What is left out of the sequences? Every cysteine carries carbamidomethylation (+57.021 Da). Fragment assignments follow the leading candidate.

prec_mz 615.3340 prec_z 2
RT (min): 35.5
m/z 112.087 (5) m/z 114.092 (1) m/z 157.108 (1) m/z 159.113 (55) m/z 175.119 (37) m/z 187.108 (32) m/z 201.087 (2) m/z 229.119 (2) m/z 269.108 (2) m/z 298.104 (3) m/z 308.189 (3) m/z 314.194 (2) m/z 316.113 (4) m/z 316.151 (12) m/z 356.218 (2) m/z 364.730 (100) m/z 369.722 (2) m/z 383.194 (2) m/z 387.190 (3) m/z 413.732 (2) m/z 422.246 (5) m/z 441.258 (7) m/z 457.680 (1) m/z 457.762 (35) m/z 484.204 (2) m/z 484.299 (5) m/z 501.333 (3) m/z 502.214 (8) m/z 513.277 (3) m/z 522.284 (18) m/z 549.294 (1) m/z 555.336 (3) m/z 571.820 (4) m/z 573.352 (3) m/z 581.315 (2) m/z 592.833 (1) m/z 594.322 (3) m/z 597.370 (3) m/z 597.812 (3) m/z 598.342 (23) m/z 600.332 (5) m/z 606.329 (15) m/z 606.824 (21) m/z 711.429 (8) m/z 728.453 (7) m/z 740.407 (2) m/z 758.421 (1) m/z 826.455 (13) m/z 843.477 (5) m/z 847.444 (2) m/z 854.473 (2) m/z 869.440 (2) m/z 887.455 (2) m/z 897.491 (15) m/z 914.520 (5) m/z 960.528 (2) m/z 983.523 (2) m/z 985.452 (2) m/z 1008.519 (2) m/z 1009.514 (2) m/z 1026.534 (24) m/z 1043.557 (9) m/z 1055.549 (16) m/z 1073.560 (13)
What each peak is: 175.119 y1 +R | 501.333 y4 +GLR | 308.189 y5^2+ +N | 728.453 y6 +I | 364.730 y6^2+ | 843.477 y7 +D | 422.246 y7^2+ | 914.520 y8 +A | 457.762 y8^2+ | 1043.557 y9 +E | 522.284 y9^2+ | 571.820 y10^2+ +V | 187.108 b2 +SV | 316.151 b3 +E | 387.190 b4 +A | 502.214 b5 +D | 1055.549 b10 | 157.108 y1-H2O | 314.194 y2-NH3 | 484.299 y4-NH3 | 598.342 y5-NH3 | 711.429 y6-NH3 | 356.218 y6-NH3^2+ | 826.455 y7-NH3 | 413.732 y7-NH3^2+ | 897.491 y8-NH3 | 1026.534 y9-NH3 | 513.277 y9-H2O^2+ | 484.204 b5-H2O | 159.113 a2 | 606.329 parent-H2O^2+ | 606.824 parent-NH3^2+ | 201.087 internal EA | 229.119 internal VE | 298.104 internal EAD-H2O | 316.113 internal EAD | 441.258 internal NGLR | 112.087 immonium R-NH3
Potential peptides:
- SVEADINGLRR [99%]
Formula: C50H88N18O18 | Mass error: +0.9 ppm | Stretches of unproven order: G8-R10

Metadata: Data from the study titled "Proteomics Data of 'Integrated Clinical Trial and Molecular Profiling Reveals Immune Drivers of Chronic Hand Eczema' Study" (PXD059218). The sample was prepared from Homo sapiens. Recorded for this sample: material: skin. Protease used: trypsin. Note that the data were acquired on Orbitrap Exploris 480 with HCD fragmentation.